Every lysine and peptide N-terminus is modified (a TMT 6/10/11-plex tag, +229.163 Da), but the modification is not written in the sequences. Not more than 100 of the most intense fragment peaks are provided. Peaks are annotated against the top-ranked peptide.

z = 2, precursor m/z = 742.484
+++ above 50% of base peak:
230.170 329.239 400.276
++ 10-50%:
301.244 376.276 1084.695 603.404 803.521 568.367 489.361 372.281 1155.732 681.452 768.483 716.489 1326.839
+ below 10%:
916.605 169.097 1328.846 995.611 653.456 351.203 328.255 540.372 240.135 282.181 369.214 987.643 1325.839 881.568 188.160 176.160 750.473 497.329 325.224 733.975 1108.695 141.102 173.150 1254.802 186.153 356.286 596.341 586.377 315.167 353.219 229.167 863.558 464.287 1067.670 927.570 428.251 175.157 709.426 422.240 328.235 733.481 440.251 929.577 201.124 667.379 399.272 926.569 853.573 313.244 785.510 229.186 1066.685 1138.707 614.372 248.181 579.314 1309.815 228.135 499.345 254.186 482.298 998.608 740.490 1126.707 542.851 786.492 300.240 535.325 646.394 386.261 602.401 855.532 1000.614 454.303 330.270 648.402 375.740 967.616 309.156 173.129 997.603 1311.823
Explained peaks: 376.276 -> y1 +K, 489.361 -> y2 +L, 603.404 -> y3 +N, 716.489 -> y4 +I, 803.521 -> y5 +S, 916.605 -> y6 +I, 987.643 -> y7 +A, 1084.695 -> y8 +P, 542.851 -> y8^2+, 1155.732 -> y9 +A, 329.239 -> b1 +V, 400.276 -> b2 +A, 497.329 -> b3 +P, 568.367 -> b4 +A, 681.452 -> b5 +I, 768.483 -> b6 +S, 881.568 -> b7 +I, 995.611 -> b8 +N, 1108.695 -> b9 +L, 586.377 -> y3-NH3, 785.510 -> y5-H2O, 786.492 -> y5-NH3, 1066.685 -> y8-H2O, 1067.670 -> y8-NH3, 1138.707 -> y9-NH3, 750.473 -> b6-H2O, 863.558 -> b7-H2O, 301.244 -> a1, 372.281 -> a2, 540.372 -> a4, 653.456 -> a5, 740.490 -> a6, 853.573 -> a7, 967.616 -> a8, 733.481 -> precursor-H2O^2+, 733.975 -> precursor-NH3^2+, 141.102 -> internal AP-CO, 169.097 -> internal AP, 173.129 -> internal IS-CO, 201.124 -> internal IS, 228.135 -> internal IN, 240.135 -> internal APA, 282.181 -> internal PAI, 315.167 -> internal SIN, 353.219 -> internal APAI, 369.214 -> internal PAIS, 428.251 -> internal ISIN, 482.298 -> internal PAISI, 596.341 -> internal PAISIN, 230.170 -> tag ion
Proposed peptide: VAPAISINLK
Confidence: very high, 99%
Other contenders: -
Molecular formula: C63[13C]8H124N14[15N]2O17
Monoisotopic mass: 1482.9539 Da
Explained intensity: 86%
Cleavages seen: 9 of 9
Precursor neutral mass: 1482.953 Da

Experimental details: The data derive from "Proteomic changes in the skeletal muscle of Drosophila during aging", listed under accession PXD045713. Material from Drosophila melanogaster was analysed. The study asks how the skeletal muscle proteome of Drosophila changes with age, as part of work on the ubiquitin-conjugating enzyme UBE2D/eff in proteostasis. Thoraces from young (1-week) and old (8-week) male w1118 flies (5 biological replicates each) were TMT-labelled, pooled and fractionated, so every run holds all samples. Sample details: run type: fraction series; strain: w1118; material: thorax (skeletal muscle), male; mixed conditions: age 1 week and 8 weeks; fraction: 11. Digestion was done with trypsin. Tandem mass spectra were obtained on Orbitrap Fusion by means of HCD fragmentation.